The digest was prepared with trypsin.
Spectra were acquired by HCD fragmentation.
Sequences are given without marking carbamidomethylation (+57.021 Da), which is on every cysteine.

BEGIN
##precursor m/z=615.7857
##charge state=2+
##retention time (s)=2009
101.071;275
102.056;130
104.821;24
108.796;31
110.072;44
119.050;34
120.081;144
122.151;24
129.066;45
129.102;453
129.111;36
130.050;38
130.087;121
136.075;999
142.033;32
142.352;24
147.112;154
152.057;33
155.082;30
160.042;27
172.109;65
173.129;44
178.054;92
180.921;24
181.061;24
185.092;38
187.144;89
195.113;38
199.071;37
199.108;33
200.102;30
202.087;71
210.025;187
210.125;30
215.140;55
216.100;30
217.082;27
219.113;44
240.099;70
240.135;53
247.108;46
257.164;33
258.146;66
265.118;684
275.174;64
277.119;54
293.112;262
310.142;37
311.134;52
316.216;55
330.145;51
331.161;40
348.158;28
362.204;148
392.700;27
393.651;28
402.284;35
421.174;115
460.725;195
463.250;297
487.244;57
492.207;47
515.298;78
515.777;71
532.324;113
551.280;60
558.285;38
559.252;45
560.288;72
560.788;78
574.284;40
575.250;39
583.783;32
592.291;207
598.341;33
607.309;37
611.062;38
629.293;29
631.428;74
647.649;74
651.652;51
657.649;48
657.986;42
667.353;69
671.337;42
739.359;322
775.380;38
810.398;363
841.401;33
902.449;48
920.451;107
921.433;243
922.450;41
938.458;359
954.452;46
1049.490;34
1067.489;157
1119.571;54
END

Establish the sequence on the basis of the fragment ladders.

Neutral mass 1229.557 Da (precursor m/z 615.7857, 2+).

y series read C-terminus first; origin at water plus a proton (19.018):
y1 147.112: +128.094 = K
y2 275.174: +128.062 = Q
y3 362.204: +87.030 = S
y4 463.250: +101.046 = T
y5 592.291: +129.041 = E
y6 739.359: +147.068 = F
y7 810.398: +71.039 = A
y8 938.458: +128.060 = Q
y9 1067.489: +129.031 = E
Remaining mass between the last y ion and MH+: 163.08 = Y

b fragments, read from the N-terminus, starting with one proton (1.007):
b2 293.112: +292.105 = a gap (could be E + Y, in either order)
b3 421.174: +128.062 = Q
b4 492.207: +71.033 = A

It matches YEQAFETSQK, which is 1229.556 Da by calculation.

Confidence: 99%
Interpreted peaks: 101.071 imm Q; 102.056 imm E; 120.081 imm F; 129.102 y1-18; 130.087 y1-17; 136.075 imm Y; 147.112 y1; 172.109 internal QA-28; 200.102 internal QA; 219.113 internal AF; 258.146 y2-17; 265.118 a2; 275.174 y2; 277.119 internal FE; 293.112 b2; 362.204 y3; 421.174 b3; 460.725 y8-18^2+; 463.250 y4; 492.207 b4; 574.284 y5-18; 592.291 y5; 739.359 y6; 810.398 y7; 920.451 y8-18; 921.433 y8-17; 938.458 y8; 1049.490 y9-18; 1067.489 y9